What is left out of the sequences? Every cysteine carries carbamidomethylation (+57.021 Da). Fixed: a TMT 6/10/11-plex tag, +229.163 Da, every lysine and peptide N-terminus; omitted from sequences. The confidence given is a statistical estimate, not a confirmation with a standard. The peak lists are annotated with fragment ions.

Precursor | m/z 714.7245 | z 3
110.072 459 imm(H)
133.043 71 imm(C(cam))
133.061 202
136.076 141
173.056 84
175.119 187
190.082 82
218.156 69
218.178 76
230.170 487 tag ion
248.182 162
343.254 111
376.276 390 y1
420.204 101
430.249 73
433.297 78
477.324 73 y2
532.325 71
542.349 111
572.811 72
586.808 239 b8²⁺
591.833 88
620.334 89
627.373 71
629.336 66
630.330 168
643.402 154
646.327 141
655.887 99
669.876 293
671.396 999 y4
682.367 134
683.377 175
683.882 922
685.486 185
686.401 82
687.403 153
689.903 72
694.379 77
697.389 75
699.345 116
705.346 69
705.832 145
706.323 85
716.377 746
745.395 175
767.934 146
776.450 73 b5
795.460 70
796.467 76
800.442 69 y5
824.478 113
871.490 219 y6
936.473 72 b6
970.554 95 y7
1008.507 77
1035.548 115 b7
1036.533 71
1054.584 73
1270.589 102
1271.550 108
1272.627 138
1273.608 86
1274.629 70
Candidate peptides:
1. ASFLQCVHVAEGHTK (prob. 99%)
Chemical formula: C89[13C]8H154N24[15N]2O26S
Precursor mass error: +2.8 ppm
Intensity explained: 32%
Cleavages seen: 9 of 14
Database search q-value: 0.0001
From protein: Kinesin-like protein KIF21A (Kif21a, D3ZCG2)
Organism: Rattus norvegicus

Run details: The sample derives from Rattus norvegicus. Experimental condition: material: adenohypophysis; multiplexed conditions: negative control and GnRH (gonadorelin) treated. The sample was digested using trypsin. Tandem mass spectra were obtained on Q Exactive HF by means of HCD fragmentation.